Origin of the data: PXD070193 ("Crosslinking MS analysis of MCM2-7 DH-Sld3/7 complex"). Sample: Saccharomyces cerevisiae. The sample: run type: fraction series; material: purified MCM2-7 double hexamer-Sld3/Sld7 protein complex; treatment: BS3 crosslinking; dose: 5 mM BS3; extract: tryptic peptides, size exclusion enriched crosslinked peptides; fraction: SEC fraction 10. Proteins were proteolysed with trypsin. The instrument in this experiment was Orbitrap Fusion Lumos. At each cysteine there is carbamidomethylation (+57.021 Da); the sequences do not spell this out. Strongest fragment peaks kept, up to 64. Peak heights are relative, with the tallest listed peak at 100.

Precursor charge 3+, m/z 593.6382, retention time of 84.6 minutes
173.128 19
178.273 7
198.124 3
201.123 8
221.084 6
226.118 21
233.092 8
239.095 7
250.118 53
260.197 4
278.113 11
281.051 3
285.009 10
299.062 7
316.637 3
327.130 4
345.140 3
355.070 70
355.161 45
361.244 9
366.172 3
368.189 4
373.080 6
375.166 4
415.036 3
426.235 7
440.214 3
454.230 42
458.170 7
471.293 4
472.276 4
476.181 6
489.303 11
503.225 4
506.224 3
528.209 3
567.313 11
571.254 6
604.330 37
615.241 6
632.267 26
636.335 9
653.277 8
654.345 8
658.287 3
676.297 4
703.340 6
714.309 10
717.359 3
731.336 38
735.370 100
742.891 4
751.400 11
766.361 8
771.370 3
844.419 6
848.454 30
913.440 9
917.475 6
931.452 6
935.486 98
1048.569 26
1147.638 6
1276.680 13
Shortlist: {"NYPQEVISIMDQTIK": "near certain, 99%"}
Modifications: none; Formula: C78H127N19O26S; Monoisotopic mass: 1777.8920 Da; Error: +0.4 ppm; Matched intensity: 78%; Source protein: DNA replication licensing factor MCM4 (MCM4, P30665); Location: 263-277; Protein's organism: Saccharomyces cerevisiae; Observed mass: 1777.893 Da; Cleavage: one end was not made by the enzyme; Order taken from the database: N1-Y2, I14-K15
Interpreted peaks: 260.197 (y2), 361.244 (y3), 489.303 (y4), 604.330 (y5), 735.370 (y6), 368.189 (y6 2+), 848.454 (y7), 935.486 (y8), 1048.569 (y9), 1147.638 (y10), 1276.680 (y11), 751.400 (y13 2+), 278.113 (b2), 375.166 (b3), 503.225 (b4), 632.267 (b5), 731.336 (b6), 844.419 (b7), 931.452 (b8), 471.293 (y4-H2O), 472.276 (y4-NH3), 717.359 (y6-H2O), 917.475 (y8-H2O), 742.891 (y13-NH3 2+), 615.241 (b5-NH3), 714.309 (b6-NH3), 913.440 (b8-H2O), 250.118 (a2), 703.340 (a6), 173.128 (int. IS-CO), 198.124 (int. PQ-CO), 201.123 (int. IS), 226.118 (int. PQ), 327.130 (int. DQT-H2O), 345.140 (int. DQT), 355.161 (int. PQE), 454.230 (int. PQEV), 476.181 (int. MDQT), 567.313 (int. PQEVI), 654.345 (int. PQEVIS)